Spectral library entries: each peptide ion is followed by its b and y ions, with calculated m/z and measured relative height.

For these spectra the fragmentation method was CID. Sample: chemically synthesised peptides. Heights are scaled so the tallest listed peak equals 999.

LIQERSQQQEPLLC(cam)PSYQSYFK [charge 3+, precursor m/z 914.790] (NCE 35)
294.181 9 y2
336.671 17 y5++
355.234 36 b3
418.203 1 y6++
428.238 8 b7++
457.245 15 y3
484.277 34 b4
492.267 13 b8++
510.245 67 y8++
544.277 56 y4
556.296 22 b9++
590.261 101 y9++
620.818 148 b10++
640.378 51 b5
646.803 49 y10++
669.344 105 b11++
672.335 60 y5
703.345 15 y11++
725.886 427 b12++
727.410 60 b6
751.871 557 y12++
782.428 604 b13++
816.392 73 y13++
835.398 83 y6
855.468 105 b7
862.443 624 b14++
880.422 86 y14++
922.430 21 y7
944.451 53 y15++
954.486 30 b16++
983.527 94 b8
1008.480 17 y16++
1019.483 999 y8
1036.017 62 b17++
1051.996 25 y17++
1111.585 57 b9
1130.047 27 y18++
1179.514 735 y9
1194.568 39 y19++
1225.094 105 b20++
1240.628 381 b10
1292.598 118 y10
1315.139 8 y21++
1337.681 4 b11
1405.682 16 y11
1450.765 59 b12
1502.735 157 y12
1563.849 78 b13
1631.777 13 y13
1723.880 19 b14

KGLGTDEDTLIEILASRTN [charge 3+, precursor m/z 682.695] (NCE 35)
229.142 1 b5++
234.108 61 y2
274.643 1 y5++
299.208 1 b3
331.185 2 y6++
351.177 1 b7++
356.229 7 b4
387.727 7 y7++
390.210 136 y3
408.690 2 b8++
452.248 3 y8++
457.277 3 b5
459.214 54 b9++
477.242 175 y4
508.790 3 y9++
515.756 8 b10++
548.279 187 y5
565.332 2 y10++
572.298 27 b11++
572.304 27 b6
636.820 151 b12++
661.363 84 y6
673.370 16 y12++
693.362 236 b13++
701.346 3 b7
737.891 2 y13++
749.904 219 b14++
774.447 16 y7
785.422 359 b15++
795.404 2 y14++
816.373 10 b8
828.938 352 b16++
874.439 9 y16++
903.489 19 y8
906.989 999 b17++
917.421 5 b9
957.513 374 b18++
1016.573 6 y9
1030.505 22 b10
1129.658 1 y10
1143.589 22 b11
1230.705 1 y11
1272.632 19 b12
1385.716 4 b13
1498.800 1 b14

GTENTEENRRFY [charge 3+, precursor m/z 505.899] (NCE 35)
159.076 88 b2
182.081 11 y1
243.129 10 y3++
288.119 18 b3
321.180 8 y4++
329.150 9 y2
378.201 201 y5++
485.251 200 y3
516.223 2 b9++
557.767 245 y8++
632.252 6 b6
641.352 1 y4
667.808 34 b11++
679.310 999 y10++
755.395 2 y5
761.295 4 b7
875.338 1 b8
884.437 1 y6
1013.480 1 y7
1031.439 1 b9
1187.540 1 b10

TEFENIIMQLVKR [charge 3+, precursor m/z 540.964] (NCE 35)
175.119 1 y1
231.098 76 b2
303.214 1 y2
322.216 1 y5++
378.166 6 b3
387.736 3 y6++
402.282 2 y3
444.278 14 y7++
500.820 8 y8++
507.209 2 b4
515.366 5 y4
557.842 15 y9++
621.251 1 b5
622.363 72 y10++
643.425 2 y5
695.897 999 y11++
734.336 2 b6
760.419 34 y12++
774.465 3 y6
847.420 1 b7
887.549 1 y7
978.460 1 b8
1000.634 1 y8
1106.519 1 b9
1318.671 1 b11

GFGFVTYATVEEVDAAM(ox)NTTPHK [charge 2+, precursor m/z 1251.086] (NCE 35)
381.224 138 y3
409.187 9 b4
482.272 42 y4
508.255 38 b5
583.320 41 y5
600.788 2 y11++
609.303 40 b6
697.363 111 y6
772.366 81 b7
779.364 12 y14++
843.404 91 b8
844.398 262 y7
865.407 19 y16++
915.435 233 y8
944.451 108 b9
946.938 28 y17++
986.472 561 y9
997.462 132 y18++
1043.520 91 b10
1101.499 645 y10
1149.041 85 y21++
1172.562 75 b11
1178.034 132 b22++
1200.568 318 y11
1222.576 11 y22++
1301.605 104 b12
1329.610 324 y12
1400.673 154 b13
1458.653 999 y13
1515.700 233 b14
1557.721 304 y14
1586.737 84 b15
1657.774 60 b16
1658.769 573 y15
1729.806 437 y16
1804.810 31 b17
1892.870 126 y17
1918.853 23 b18
1993.917 139 y18

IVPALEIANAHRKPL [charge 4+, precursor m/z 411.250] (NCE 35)
132.102 1 y1
171.788 1 y4+++
213.160 56 b2
217.475 1 y5+++
229.155 1 y2
241.154 1 y6+++
257.179 1 y4++
279.168 1 y7+++
302.847 2 y8+++
310.213 2 b3
325.708 2 y5++
340.542 47 y9+++
357.250 1 y3
361.227 3 y6++
381.250 29 b4
383.556 12 y10+++
418.248 8 y7++
421.251 3 y11+++
444.930 1 y12+++
453.767 88 y8++
471.949 7 b13+++
477.281 999 y13+++
494.334 39 b5
504.300 3 b14+++
510.303 191 y14+++
510.309 191 y9++
513.351 1 y4
565.322 1 b11++
574.830 60 y10++
623.376 25 b6
631.372 7 y11++
650.410 1 y5
666.891 2 y12++
707.420 1 b13++
715.417 1 y13++
721.447 1 y6
736.460 2 b7
835.490 1 y7
921.540 1 b9

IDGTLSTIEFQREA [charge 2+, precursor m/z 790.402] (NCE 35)
229.118 5 b2
286.140 16 b3
375.199 297 y3
387.187 127 b4
497.254 6 y8++
500.271 150 b5
503.257 337 y4
587.304 53 b6
597.312 19 y10++
647.836 25 y11++
650.326 750 y5
676.346 168 y12++
681.357 424 b12++
688.351 123 b7
733.860 75 y13++
745.878 872 b13++
779.368 719 y6
801.435 59 b8
892.452 442 y7
930.478 138 b9
993.500 438 y8
1077.546 82 b10
1080.532 999 y9
1193.616 249 y10
1205.605 132 b11
1294.664 20 y11
1351.685 23 y12
1361.706 101 b12
1466.712 16 y13

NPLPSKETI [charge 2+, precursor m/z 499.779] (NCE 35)
212.103 164 b2
233.150 31 y2
289.163 10 y5++
319.187 1 b6++
325.187 414 b3
337.690 84 y6++
394.232 215 y7++
422.240 28 b4
434.232 421 b8++
490.287 262 y4
509.272 4 b5
577.319 23 y5
637.367 6 b6
674.372 999 y6
766.409 36 b7
787.456 62 y7
867.457 57 b8
884.509 4 y8

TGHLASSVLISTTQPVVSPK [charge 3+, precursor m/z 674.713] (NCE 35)
244.166 78 y2
284.148 10 b6++
296.135 21 b3
313.697 30 y6++
331.198 757 y3
377.198 27 b8++
409.219 35 b4
428.250 55 y8++
430.266 40 y4
433.740 181 b9++
480.257 40 b5
490.282 470 b10++
522.290 126 y10++
529.334 27 y5
533.798 481 b11++
567.289 69 b6
584.322 147 b12++
626.387 999 y6
634.846 321 b13++
635.374 321 y12++
654.321 94 b7
684.909 15 y13++
698.875 411 b14++
728.424 14 y14++
747.402 14 b15++
753.389 100 b8
754.446 256 y7
771.940 36 y15++
796.936 46 b16++
807.459 25 y16++
855.493 195 y8
864.001 24 y17++
866.473 296 b9
932.531 11 y18++
938.512 14 b19++
956.541 78 y9
979.557 200 b10
1043.573 100 y10
1066.589 66 b11
1156.657 11 y11
1167.637 9 b12
1269.741 2 y12

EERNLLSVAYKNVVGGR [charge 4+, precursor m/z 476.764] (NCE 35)
145.085 4 y3++
175.119 36 y1
194.619 50 y4++
208.100 2 b3++
232.140 24 y2
244.153 14 y5++
259.092 7 b2
265.122 4 b4++
289.162 999 y3
301.174 12 y6++
321.664 106 b5++
321.851 106 y9+++
365.222 121 y7++
388.230 378 y4
415.194 30 b3
421.722 234 b7++
435.238 20 b11+++
446.754 444 y8++
459.273 70 y13+++
487.299 51 y5
497.288 340 y14+++
506.775 446 b9++
529.237 20 b4
549.321 84 y15+++
558.305 47 b15+++
588.306 19 b10++
592.336 14 y16+++
601.342 122 y6
631.864 108 y12++
642.321 221 b5
652.354 85 b11++
688.406 3 y13++
709.375 491 b12++
729.437 37 y7
745.428 5 y14++
755.405 167 b6
758.910 678 b13++
808.444 19 b14++
823.478 1 y15++
842.437 45 b7
865.465 1 b16++
888.000 1 y16++
892.500 2 y8
941.505 11 b8
1012.542 4 b9
1175.605 5 b10

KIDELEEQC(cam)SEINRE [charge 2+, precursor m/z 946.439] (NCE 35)
304.162 37 y2
357.213 154 b3
418.204 212 y3
429.216 7 b7++
454.201 60 y7++
486.256 69 b4
493.245 3 b8++
518.230 4 y8++
531.289 270 y4
573.261 14 b9++
599.340 173 b5
647.272 15 y10++
660.331 169 y5
681.298 27 b11++
728.383 255 b6
737.840 49 b12++
747.363 395 y6
768.336 21 y12++
794.862 30 b13++
825.849 16 y13++
857.425 359 b7
872.912 749 b14++
882.391 230 y14++
907.394 707 y7
985.484 184 b8
1035.452 703 y8
1145.514 118 b9
1164.495 999 y9
1232.546 79 b10
1293.538 863 y10
1361.589 214 b11
1406.622 492 y11
1474.673 226 b12
1535.664 373 y12
1588.716 67 b13
1650.691 396 y13
1763.775 132 y14

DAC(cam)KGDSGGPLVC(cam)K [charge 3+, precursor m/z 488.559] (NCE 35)
147.113 29 y1
187.071 114 b2
203.610 2 y3++
238.102 4 b4++
260.152 12 y4++
266.613 3 b5++
307.143 152 y2
308.678 998 y5++
324.126 24 b6++
337.189 203 y6++
347.102 55 b3
365.699 100 y7++
367.642 44 b7++
396.153 69 b8++
406.212 318 y3
409.215 99 y8++
424.664 241 b9++
473.190 81 b10++
475.197 15 b4
495.240 1 y10++
519.296 150 y4
529.732 129 b11++
532.218 19 b5
559.287 95 y11++
579.266 114 b12++
616.349 443 y5
639.302 999 y12++
647.245 64 b6
659.282 216 b13++
673.370 98 y6
674.821 53 y13++
730.392 73 y7
734.277 69 b7
791.299 75 b8
817.424 20 y8
848.320 262 b9
932.451 1 y9
989.472 4 y10
1058.457 14 b11
1157.526 3 b12

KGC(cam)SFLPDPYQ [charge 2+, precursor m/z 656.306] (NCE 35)
186.124 1 b2
310.140 43 y2
346.154 13 b3
347.173 8 b6++
407.193 289 y3
433.186 19 b4
453.213 11 b8++
501.739 38 b9++
522.219 51 y4
580.255 164 b5
583.271 292 b10++
619.272 999 y5
693.339 828 b6
732.356 204 y6
790.392 42 b7
879.425 25 y7
905.419 511 b8
966.457 29 y8
1002.471 44 b9
1126.487 7 y9
1165.535 556 b10
1183.509 20 y10